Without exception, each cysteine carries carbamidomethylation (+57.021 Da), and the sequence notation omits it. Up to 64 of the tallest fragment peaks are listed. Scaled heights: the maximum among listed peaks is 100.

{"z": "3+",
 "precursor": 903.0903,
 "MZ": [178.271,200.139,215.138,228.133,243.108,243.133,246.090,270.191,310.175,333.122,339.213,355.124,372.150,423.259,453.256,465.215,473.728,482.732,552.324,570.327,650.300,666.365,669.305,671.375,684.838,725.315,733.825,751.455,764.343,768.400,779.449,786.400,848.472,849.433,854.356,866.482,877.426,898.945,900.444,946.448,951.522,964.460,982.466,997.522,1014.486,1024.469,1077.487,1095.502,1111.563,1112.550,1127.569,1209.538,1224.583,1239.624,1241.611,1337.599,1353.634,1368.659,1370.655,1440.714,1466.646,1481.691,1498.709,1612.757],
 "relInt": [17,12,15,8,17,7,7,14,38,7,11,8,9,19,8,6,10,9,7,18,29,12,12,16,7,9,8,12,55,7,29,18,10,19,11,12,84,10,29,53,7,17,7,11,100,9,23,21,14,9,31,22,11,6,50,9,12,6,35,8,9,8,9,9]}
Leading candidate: RLS[Phospho]NVNISMNQENINNDTFLYK
Confidence: secure
Mods: phosphorylation on S3
Formula: C112H180N33O41PS
Matched intensity: 88%
Cleavages seen: 17 of 21
Measured neutral mass: 2706.249 Da
Matched peaks: 200.139 (NI-CO internal); 228.133 (NI internal); 243.108 (NQ internal); 246.090 (MN internal); 270.191 (b2+); 310.175 (y2+); 333.122 (SMN internal); 339.213 (b3-H3PO4+); 372.150 (NQE internal); 423.259 (y3+); 453.256 (b4-H3PO4+); 473.728 (b8-H2O++); 482.732 (b8++); 552.324 (b5-H3PO4+); 570.327 (y4+); 650.300 (b5+); 666.365 (b6-H3PO4+); 669.305 (b11++); 671.375 (y5+); 684.838 (b12-H3PO4++); 725.315 (b12-NH3++); 733.825 (b12++); 764.343 (b6+); 779.449 (b7-H3PO4+); 786.400 (y6+); 849.433 (a7+); 866.482 (b8-H3PO4+); 877.426 (b7+); 900.444 (y7+); 946.448 (b8-H2O+); 964.460 (b8+); 997.522 (b9-H3PO4+); 1014.486 (y8+); 1077.487 (b9-H2O+); 1095.502 (b9+); 1111.563 (b10-H3PO4+); 1112.550 (b10-H3PO4+ isotope); 1127.569 (y9+); 1209.538 (b10+); 1224.583 (y10-NH3+); 1239.624 (b11-H3PO4+); 1241.611 (y10+); 1337.599 (b11+); 1353.634 (y11-NH3+); 1368.659 (b12-H3PO4+); 1370.655 (y11+); 1466.646 (b12+); 1481.691 (y12-NH3+); 1498.709 (y12+); 1612.757 (y13+)

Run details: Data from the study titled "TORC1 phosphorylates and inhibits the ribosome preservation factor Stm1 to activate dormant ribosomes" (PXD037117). Species listed for the study: Saccharomyces cerevisiae and Homo sapiens. Sample details: extract: phosphopeptides (Fe(III)-IMAC enrichment). Mass spectrometer: Orbitrap Fusion Lumos.